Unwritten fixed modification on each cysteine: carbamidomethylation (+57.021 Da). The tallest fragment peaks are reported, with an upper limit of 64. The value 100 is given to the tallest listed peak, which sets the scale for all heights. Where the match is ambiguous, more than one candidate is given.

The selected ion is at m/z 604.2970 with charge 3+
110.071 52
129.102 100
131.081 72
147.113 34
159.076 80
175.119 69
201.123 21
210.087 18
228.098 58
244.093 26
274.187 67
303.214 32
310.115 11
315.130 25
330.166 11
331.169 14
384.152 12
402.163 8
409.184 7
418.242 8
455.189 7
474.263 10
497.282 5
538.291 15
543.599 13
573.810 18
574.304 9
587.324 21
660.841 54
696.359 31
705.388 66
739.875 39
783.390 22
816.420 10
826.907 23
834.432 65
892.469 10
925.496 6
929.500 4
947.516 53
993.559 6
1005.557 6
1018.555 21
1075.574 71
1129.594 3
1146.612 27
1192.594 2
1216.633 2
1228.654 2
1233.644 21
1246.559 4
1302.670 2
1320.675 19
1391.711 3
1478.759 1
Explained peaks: y1 at 147.113, y2 at 303.214, y3 at 418.242, y6 at 705.388, y7 at 834.432, y8 at 947.516, y8++ at 474.263, y9 at 1018.555, y10 at 1075.574, y10++ at 538.291, y11 at 1146.612, y11++ at 573.810, y12 at 1233.644, y13 at 1320.675, y13++ at 660.841, y14 at 1391.711, y14++ at 696.359, y15++ at 739.875, y16++ at 783.390, y17++ at 826.907, b2 at 159.076, y1-H2O at 129.102, y7-H2O at 816.420, y8-H2O at 929.500, y11-NH3 at 1129.594, y13-H2O at 1302.670, b3-H2O at 228.098, b4-H2O at 315.130, b5-H2O at 402.163, a2 at 131.081, internal-SL at 201.123, internal-LES at 330.166
Shortlist:
1) ASSSSASSAGALESSLDRK	high
Mods: none
Calculated mass: 1809.8704 Da
Precursor mass error: -0.7 ppm
Share of listed intensity explained: 73%
Cleavages seen: 15 of 18
Protein: Regulation of nuclear pre-mRNA domain-containing protein 2 (RPRD2, Q5VT52)
Residues: 12-30
Organism: Homo sapiens
Observed mass: 1809.869 Da

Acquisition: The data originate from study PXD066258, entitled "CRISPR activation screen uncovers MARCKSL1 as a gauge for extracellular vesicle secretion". organism=Homo sapiens. Proteins were subjected to digestion with trypsin. MS/MS fragmentation: HCD.